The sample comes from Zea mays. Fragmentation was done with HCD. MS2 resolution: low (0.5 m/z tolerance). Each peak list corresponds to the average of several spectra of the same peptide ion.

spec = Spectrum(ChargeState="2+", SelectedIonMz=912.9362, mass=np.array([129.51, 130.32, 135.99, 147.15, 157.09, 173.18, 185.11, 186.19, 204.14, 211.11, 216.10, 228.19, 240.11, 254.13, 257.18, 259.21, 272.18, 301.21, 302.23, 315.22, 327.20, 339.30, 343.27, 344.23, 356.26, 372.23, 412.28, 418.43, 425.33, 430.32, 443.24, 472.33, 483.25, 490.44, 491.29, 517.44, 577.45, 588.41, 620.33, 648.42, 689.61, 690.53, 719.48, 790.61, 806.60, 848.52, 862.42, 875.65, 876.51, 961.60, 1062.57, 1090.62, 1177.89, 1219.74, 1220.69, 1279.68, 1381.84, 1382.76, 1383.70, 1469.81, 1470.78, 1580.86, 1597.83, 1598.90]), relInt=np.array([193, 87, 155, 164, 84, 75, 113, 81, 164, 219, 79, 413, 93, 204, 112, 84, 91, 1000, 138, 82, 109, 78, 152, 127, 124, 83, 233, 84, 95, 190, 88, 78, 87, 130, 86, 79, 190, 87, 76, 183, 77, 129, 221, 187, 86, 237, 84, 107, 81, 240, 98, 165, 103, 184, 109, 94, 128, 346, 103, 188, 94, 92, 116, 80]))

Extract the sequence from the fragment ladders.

Neutral precursor mass: 1823.858 Da, from m/z 912.9362 at charge 2+.

y series, reading in from the C-terminus, initial value water plus a proton (19.018):
y1 147.15: +128.13 = K/Q
y2 204.14: +56.99 = G
y3 301.21: +97.07 = P
y4 430.32: +129.11 = E
y5 577.45: +147.13 = F
y6 648.42: +70.97 = A
y7 719.48: +71.06 = A
y8 848.52: +129.04 = E
y9 961.60: +113.08 = L/I
y10 1090.62: +129.02 = E
y11 1219.74: +129.12 = E
y12 1382.76: +163.02 = Y
y13 1469.81: +87.05 = S
y14 1597.83: +128.02 = K/Q
Subtract the last y ion from the whole peptide (MH+): 227.04 = a mass that would fit A + R, or K/Q + V, or L/I + N

The b ladder begins at 1.007 (a proton) and is read from the N-terminus:
b2 228.19: +227.18 = a mass that would fit A + R, or K/Q + V, or L/I + N
b3 356.26: +128.07 = K/Q
b4 443.24: +86.98 = S

From these steps alone: <gap 227.18>(K/Q)SYEELEAAFEPG(K/Q). L = Leu or Ile.

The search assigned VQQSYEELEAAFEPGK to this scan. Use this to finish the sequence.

- VQ: calculated 227.127, observed 227.18
Whole peptide: calculated 1823.858 Da, measured 1823.858.

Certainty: almost certain, 99%
Labelled peaks:
147.15,y1
204.14,y2
211.11,b2-NH3
228.19,b2
301.21,y3
339.30,b3-NH3
356.26,b3
412.28,y4-H2O
425.33,b4-H2O
430.32,y4
443.24,b4
472.33,y9-H2O^2+
577.45,y5
588.41,b5-H2O
648.42,y6
719.48,y7
790.61,y14-H2O^2+
848.52,y8
961.60,y9
1090.62,y10
1219.74,y11
1220.69,y11 M+1
1382.76,y12
1383.70,y12 M+1
1469.81,y13
1470.78,y13 M+1
1597.83,y14
1598.90,y14 M+1